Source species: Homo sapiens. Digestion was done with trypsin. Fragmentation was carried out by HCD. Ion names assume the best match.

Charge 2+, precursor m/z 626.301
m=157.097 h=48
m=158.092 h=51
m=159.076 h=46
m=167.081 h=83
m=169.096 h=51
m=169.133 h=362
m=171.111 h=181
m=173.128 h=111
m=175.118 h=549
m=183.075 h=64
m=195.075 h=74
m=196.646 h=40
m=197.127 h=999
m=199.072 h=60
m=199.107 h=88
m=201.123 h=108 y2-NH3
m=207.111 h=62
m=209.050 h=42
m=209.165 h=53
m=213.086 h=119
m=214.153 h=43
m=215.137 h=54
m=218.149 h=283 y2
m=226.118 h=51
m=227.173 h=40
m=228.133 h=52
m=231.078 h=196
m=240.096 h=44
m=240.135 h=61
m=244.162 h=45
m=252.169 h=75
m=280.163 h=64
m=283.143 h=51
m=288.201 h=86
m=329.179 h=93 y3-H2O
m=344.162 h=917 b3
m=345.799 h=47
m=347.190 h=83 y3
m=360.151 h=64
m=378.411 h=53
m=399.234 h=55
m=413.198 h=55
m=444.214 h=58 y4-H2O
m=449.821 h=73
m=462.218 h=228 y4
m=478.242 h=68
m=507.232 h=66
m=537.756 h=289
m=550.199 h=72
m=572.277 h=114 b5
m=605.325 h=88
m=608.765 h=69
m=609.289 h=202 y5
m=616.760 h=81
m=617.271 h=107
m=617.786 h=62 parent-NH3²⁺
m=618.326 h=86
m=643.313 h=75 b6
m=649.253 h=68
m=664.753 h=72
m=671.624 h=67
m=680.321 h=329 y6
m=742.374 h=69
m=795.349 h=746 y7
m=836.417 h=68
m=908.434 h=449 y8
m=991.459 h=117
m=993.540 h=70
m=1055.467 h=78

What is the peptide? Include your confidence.
(+42.01)-LGMIDAFDEAK (0.99)

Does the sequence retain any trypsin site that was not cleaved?
None.